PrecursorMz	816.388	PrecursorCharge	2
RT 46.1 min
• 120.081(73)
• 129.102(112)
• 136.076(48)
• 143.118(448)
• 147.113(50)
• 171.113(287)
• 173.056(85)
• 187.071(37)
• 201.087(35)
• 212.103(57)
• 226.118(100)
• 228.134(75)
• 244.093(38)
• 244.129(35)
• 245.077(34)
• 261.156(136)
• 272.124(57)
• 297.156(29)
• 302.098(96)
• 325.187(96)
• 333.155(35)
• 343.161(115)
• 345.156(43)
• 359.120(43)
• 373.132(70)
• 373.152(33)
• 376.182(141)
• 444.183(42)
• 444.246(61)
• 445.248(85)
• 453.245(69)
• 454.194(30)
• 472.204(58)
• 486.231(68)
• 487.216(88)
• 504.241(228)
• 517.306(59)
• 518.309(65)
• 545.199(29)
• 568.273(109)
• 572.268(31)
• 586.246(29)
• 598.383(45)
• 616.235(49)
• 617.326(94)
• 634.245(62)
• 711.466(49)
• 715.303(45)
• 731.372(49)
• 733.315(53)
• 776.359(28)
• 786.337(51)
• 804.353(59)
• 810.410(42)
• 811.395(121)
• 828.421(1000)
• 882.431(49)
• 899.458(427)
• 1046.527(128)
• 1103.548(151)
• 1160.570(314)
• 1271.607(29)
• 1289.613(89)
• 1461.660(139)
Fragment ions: 147.113 = y1, 261.156 = y2, 376.182 = y3, 504.241 = y4, 617.326 = y5, 731.372 = y6, 828.421 = y7, 899.458 = y8, 1046.527 = y9, 1103.548 = y10, 1160.570 = y11, 1289.613 = y12, 1461.660 = y14, 171.113 = b2, 228.134 = b3, 343.161 = b4, 472.204 = b5, 586.246 = b7, 733.315 = b8, 804.353 = b9, 129.102 = y1-H2O, 244.129 = y2-NH3, 486.231 = y4-H2O, 487.216 = y4-NH3, 810.410 = y7-H2O, 811.395 = y7-NH3, 882.431 = y8-NH3, 1271.607 = y12-H2O, 454.194 = b5-H2O, 715.303 = b8-H2O, 786.337 = b9-H2O, 143.118 = a2, 776.359 = a9, 173.056 = int GD, 187.071 = int EG, 212.103 = int PN, 244.093 = int QD, 245.077 = int DE, 272.124 = int VGD, 302.098 = int GDE, 325.187 = int PNI, 333.155 = int GGFA, 359.120 = int GDEG, 453.245 = int PNIQ, 568.273 = int PNIQD, 120.081 = imm. F
Match: AVGDEGGFAPNIQDNK
Conf.: 99%
Other candidates: none found
PTMs: none; Calculated mass: 1630.7587 Da; Intensity explained: 86%; Bond coverage: 14 of 15; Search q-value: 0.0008; Neutral mass: 1630.761 Da; Peptide ends: one end was not made by the enzyme

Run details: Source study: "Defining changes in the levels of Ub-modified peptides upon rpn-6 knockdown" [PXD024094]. Sample source (organism): Caenorhabditis elegans. Experimental condition: material: whole worms; genotype: wild type; time: day 5 of adulthood; extract: diGly (K-ε-GG) peptide enrichment; treatment: vector RNAi (control). Enzymatic digestion was performed using trypsin. Precursors were fragmented using HCD; instrument: Q Exactive HF.